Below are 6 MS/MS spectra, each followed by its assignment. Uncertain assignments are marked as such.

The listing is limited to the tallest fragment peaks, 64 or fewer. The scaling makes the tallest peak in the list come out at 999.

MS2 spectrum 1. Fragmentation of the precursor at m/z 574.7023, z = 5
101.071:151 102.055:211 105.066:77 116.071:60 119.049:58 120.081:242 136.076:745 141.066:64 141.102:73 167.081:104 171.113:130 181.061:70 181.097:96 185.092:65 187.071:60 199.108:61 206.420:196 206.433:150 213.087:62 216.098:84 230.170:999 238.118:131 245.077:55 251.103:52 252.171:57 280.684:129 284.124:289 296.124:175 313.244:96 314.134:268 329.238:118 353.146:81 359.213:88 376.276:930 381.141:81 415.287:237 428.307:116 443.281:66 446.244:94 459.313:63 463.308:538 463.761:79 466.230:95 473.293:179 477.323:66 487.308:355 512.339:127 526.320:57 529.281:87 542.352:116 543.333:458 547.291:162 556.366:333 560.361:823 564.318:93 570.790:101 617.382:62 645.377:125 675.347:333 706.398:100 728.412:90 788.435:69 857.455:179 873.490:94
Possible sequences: no peptide assigned

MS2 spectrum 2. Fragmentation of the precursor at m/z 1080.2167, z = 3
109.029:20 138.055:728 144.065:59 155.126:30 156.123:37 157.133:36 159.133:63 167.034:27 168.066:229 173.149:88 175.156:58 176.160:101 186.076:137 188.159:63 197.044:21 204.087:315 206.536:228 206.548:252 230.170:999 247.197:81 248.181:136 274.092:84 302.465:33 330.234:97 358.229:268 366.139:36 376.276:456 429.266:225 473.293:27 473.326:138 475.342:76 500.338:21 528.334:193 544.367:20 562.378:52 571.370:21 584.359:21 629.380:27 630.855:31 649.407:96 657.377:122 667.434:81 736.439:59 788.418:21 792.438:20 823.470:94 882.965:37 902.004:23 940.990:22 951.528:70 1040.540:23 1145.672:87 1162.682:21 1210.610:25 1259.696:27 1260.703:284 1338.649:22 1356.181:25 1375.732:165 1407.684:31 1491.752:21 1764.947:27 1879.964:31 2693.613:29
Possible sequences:
* (+229.16)-QAVEMK(+229.16)N(+0.98)DK(+229.16)S(+79.97)EEEQSSSSVK(+229.16) as its M+1 isotope (prob. 90%)
Elemental formula: C121[13C]16H230N29[15N]4O51PS
Explained intensity: 52%
Protein's organism: Homo sapiens
Order not fixed by the main ion series: K9-S10
Ions assigned: tag ion (230.170), a1 (330.234), b1 (358.229), y1 (376.276), b2 (429.266), y2 (475.342), a3 (500.338), b3 (528.334), y3-H2O (544.367), y3 (562.378), a4 (629.380), b7^2 (630.855), y4 (649.407), b4 (657.377), y5 (736.439), b5 (788.418), y6 (823.470), y12-H3PO4^2 (882.965), y7 (951.528), b6 (1145.672), b7 (1260.703), y10 (1338.649), b8 (1375.732), y11-H3PO4 (1407.684), y12-H3PO4 (1764.947), y13-H3PO4 (1879.964)

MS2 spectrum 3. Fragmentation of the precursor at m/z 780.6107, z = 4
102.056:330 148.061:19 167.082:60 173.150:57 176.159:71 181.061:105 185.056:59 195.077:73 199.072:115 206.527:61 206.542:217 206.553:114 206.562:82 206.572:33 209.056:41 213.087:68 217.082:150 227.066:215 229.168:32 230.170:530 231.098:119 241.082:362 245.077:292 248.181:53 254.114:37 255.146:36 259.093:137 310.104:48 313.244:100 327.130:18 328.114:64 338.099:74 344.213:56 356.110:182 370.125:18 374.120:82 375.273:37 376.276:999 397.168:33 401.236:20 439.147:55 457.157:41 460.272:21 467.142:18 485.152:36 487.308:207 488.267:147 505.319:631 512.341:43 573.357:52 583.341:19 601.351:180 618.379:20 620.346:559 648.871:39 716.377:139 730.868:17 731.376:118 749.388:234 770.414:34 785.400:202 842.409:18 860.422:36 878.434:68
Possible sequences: none found

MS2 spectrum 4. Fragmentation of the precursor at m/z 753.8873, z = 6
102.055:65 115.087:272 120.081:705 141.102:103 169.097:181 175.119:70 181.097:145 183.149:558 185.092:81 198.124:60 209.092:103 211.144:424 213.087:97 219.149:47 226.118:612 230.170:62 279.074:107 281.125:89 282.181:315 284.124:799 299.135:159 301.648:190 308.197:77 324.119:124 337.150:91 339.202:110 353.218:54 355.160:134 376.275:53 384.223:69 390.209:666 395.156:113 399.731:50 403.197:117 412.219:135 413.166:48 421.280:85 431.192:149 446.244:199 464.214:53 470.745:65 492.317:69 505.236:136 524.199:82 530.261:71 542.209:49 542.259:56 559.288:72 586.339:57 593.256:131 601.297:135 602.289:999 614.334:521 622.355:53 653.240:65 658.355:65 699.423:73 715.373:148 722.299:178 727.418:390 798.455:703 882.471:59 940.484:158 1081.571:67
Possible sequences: no peptide assigned

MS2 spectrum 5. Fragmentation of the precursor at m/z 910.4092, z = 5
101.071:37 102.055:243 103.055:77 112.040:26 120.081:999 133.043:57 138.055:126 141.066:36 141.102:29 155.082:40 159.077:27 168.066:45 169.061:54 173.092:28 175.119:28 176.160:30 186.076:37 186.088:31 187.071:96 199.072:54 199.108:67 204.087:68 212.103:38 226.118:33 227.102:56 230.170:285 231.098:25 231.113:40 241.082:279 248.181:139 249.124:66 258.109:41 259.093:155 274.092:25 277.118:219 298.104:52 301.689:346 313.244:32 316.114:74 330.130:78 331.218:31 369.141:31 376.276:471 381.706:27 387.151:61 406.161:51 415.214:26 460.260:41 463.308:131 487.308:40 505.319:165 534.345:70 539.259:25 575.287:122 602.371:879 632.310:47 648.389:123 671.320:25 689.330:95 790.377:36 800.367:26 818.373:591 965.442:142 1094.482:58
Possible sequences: unknown

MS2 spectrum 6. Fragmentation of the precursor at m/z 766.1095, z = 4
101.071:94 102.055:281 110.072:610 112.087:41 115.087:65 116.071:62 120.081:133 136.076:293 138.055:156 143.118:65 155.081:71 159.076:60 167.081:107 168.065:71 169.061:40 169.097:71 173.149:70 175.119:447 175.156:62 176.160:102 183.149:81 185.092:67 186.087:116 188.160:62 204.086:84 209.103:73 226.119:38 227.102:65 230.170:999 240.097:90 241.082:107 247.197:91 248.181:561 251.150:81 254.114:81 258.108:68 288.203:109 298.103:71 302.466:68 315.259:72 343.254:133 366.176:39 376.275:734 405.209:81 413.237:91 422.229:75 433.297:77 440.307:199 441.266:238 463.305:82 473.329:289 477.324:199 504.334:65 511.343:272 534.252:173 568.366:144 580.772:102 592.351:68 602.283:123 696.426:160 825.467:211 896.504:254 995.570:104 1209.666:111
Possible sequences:
* (+229.16)-PLAGQEAVVDLHADDS(+79.97)RISEDETER (prob. 70%)
* (+229.16)-PLAGQEAVVDLHADDSRIS(+79.97)EDETER (prob. 30%)
Localization is not certain.
Protein's organism: Homo sapiens
Ions assigned for the first candidate: Imm-Q (101.071), Imm-E (102.055), Imm-H (110.072), Imm-R-NH3 (112.087), y1 (175.119), tag ion (230.170), internal-DLH (366.176), y3 (405.209), b2 (440.307), b3 (511.343), y4 (534.252), b4 (568.366), y10-H3PO4^2 (602.283), b5 (696.426), b6 (825.467), b7 (896.504), b8 (995.570), b10 (1209.666)

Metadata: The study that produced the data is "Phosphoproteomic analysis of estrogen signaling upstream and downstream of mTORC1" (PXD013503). In terms of species, the sample is from Homo sapiens. The experiment used Q Exactive as its mass spectrometer.